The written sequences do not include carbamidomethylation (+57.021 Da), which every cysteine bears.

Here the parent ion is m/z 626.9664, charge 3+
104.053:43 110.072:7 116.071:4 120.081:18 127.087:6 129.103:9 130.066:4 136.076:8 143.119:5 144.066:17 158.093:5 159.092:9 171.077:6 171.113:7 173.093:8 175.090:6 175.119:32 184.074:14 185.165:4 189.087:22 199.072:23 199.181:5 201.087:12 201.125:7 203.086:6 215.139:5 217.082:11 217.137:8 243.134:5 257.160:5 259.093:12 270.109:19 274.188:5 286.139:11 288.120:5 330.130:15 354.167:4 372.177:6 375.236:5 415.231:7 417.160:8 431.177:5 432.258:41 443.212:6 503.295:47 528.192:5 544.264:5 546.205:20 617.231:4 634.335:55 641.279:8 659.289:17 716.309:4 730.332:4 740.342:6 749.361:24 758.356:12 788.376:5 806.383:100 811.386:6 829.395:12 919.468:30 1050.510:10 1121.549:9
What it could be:
* DTAEEIVAMLGDMAGTVR (prob. 0.99)
Molecular formula: C77H131N21O29S2 | Calculated mass: 1877.8863 Da | Explained intensity: 84% | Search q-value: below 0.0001 | Protein match: Actin cytoskeleton-regulatory complex protein SLA1 (NCU02978, V5IRG8) | Species: Neurospora crassa
Fragment ions: 104.05 (imm M); 143.12 (int. VA-CO); 158.09 (y(1)-NH3); 171.11 (int. VA); 173.09 (int. TA); 175.09 (int. AM-CO); 175.12 (y(1)); 189.09 (a(2)); 199.07 (b(2)-H2O); 201.09 (int. AE); 201.13 (int. TV); 203.09 (int. AM); 215.14 (int. EI-CO); 217.08 (b(2)); 243.13 (int. EI); 257.16 (y(2)-NH3); 259.09 (int. EE); 270.11 (b(3)-H2O); 274.19 (y(2)); 286.14 (int. LGD); 288.12 (b(3)); 330.13 (int. AEE); 354.17 (int. EEI-H2O); 372.18 (int. EEI); 375.24 (y(3)); 415.23 (y(4)-NH3); 417.16 (b(4)); 431.18 (int. TAEE); 432.26 (y(4)); 443.21 (int. AEEI); 503.30 (y(5)); 528.19 (b(5)-H2O); 546.21 (b(5)); 634.34 (y(6)); 641.28 (b(6)-H2O); 659.29 (b(6)); 740.34 (b(7)-H2O); 749.36 (y(7)); 758.36 (b(7)); 788.38 (y(8)-H2O); 806.38 (y(8)); 811.39 (b(8)-H2O); 829.40 (b(8)); 919.47 (y(9)); 1050.51 (y(10)); 1121.55 (y(11))

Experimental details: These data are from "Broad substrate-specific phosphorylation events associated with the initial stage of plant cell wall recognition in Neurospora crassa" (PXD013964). Taxonomy: Neurospora crassa. Conditions of this sample: strain: FGSC 2489; genotype: wild type; medium: Vogel's salts, pre-grown on 2% sucrose; treatment: D-galacturonic acid + L-rhamnose; dose: 1 mM each; time: 2 minute. Proteins were subjected to digestion with trypsin. Tandem mass spectra were obtained on Q Exactive.